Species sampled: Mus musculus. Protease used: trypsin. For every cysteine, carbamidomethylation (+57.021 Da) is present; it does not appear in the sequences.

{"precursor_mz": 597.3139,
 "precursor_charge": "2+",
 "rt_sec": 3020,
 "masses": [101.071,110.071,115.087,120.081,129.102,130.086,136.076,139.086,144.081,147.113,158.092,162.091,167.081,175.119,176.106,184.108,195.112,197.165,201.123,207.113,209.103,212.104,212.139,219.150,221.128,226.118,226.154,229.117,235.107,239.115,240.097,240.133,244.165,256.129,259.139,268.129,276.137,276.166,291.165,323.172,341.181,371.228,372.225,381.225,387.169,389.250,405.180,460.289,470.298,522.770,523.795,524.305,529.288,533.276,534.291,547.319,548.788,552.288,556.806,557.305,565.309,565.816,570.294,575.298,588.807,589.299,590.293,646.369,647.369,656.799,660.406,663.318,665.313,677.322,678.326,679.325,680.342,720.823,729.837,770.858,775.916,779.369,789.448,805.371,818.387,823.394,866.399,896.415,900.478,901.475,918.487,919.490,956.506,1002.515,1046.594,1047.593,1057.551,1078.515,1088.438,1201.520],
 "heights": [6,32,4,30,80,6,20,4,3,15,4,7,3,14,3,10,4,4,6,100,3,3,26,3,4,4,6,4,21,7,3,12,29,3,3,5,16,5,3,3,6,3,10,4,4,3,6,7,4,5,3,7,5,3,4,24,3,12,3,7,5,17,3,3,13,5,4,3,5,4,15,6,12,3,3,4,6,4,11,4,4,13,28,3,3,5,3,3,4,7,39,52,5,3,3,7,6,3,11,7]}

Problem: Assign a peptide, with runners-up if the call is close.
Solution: M(ox)KEELSALTR
Conf.: confident
Runners-up: none

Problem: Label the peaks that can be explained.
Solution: 918.487 = y8, 789.448 = y7, 212.139 = b2-CH4SO, 547.319 = y5, 276.137 = b2, 660.406 = y6, 175.119 = y1, 372.225 = y3-NH3, 460.289 = y4, 405.180 = b3, 341.181 = b3-CH4SO, 276.166 = y2, 565.309 = prec-CH4SO++, 900.478 = y8-H2O, 387.169 = b3-H2O, 158.092 = y1-NH3, 389.250 = y3, 805.371 = b7, 523.795 = y9++, 259.139 = y2-NH3
Likely co-fragmented peptide: IPAHQVLYSTSGGNASGK (3+), giving 147.113 = y1, 291.165 = y3, 590.293 = y7, 646.369 = b6, 677.322 = y8